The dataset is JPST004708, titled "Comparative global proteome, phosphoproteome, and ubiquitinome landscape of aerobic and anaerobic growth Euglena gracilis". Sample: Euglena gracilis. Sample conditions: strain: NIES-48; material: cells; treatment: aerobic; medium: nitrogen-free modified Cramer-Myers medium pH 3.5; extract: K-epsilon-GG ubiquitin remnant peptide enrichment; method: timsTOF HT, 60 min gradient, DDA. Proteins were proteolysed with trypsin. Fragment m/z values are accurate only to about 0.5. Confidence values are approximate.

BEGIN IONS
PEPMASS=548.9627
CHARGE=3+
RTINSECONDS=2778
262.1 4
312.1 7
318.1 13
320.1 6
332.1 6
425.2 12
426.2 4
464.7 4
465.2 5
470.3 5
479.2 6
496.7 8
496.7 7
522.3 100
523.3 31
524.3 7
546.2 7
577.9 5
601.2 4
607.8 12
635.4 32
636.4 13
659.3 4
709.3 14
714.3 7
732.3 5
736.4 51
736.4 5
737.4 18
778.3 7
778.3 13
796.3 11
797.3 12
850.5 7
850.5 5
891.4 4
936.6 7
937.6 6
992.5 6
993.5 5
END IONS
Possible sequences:
#1 M(ox)GLIDYSITLPIHR (prob. 99%)
Mods: oxidation on M1
Monoisotopic mass: 1643.8705 Da
Precursor error: -2.6 ppm
Intensity explained: 71%
Backbone bonds with an ion: 10 of 13
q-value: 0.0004
Measured neutral mass: 1643.866 Da
Order taken from the database: M1-L3, H13-R14
Peak annotations:
| m/z | ion |
|---|---|
| 312.1 | y2 |
| 425.2 | y3 |
| 522.3 | y4 |
| 635.4 | y5 |
| 736.4 | y6 |
| 936.6 | y8 |
| 607.8 | y10^2 |
| 318.1 | b3 |
| 546.2 | b5 |
| 709.3 | b6 |
| 796.3 | b7 |
| 778.3 | b7-H2O |
| 891.4 | b8-H2O |
| 992.5 | b9-H2O |
| 496.7 | b9-H2O^2 |
| 426.2 | y3 isotope |
| 523.3 | y4 isotope |
| 636.4 | y5 isotope |